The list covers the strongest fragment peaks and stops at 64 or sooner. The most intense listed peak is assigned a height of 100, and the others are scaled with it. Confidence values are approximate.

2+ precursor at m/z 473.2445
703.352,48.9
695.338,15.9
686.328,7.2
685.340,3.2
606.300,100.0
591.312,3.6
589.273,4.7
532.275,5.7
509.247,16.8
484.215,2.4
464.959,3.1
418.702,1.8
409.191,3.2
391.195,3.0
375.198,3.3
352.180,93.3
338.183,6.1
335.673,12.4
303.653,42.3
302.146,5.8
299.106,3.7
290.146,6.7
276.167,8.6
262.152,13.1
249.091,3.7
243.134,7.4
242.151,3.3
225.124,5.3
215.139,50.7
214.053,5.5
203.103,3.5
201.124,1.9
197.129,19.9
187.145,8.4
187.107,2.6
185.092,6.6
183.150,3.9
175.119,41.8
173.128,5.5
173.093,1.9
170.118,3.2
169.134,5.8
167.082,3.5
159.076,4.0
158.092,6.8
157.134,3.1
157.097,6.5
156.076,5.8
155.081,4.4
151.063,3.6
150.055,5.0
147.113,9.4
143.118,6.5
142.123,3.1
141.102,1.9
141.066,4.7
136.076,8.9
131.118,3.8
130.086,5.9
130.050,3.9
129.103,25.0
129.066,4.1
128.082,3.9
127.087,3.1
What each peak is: {"y(1)": 175.12, "y(2)": 338.18, "y(4)": 509.25, "y(5)": 606.30, "y(5)++": 303.65, "y(6)": 703.35, "y(6)++": 352.18, "b(2)": 243.13, "y(1)-NH3": 158.09, "y(5)-NH3": 589.27, "y(6)-NH3": 686.33, "b(2)-H2O": 225.12, "a(2)": 215.14, "int. PG-CO": 127.09, "int. PG": 155.08, "Imm-Y": 136.08}
Interpretation: ELPPGNYR
Confidence: 0.99
Chemical formula: C42H64N12O13; Bonds covered: 5 of 7; Source protein: Beta-crystallin B1 (CRYBB1, P53674); Observed mass: 944.474 Da; Termini: one end was not made by the enzyme

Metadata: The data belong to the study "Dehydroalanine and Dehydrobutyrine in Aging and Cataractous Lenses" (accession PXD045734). This sample is of Homo sapiens origin. enzyme=trypsin. Note that the data were acquired on Q Exactive with HCD fragmentation.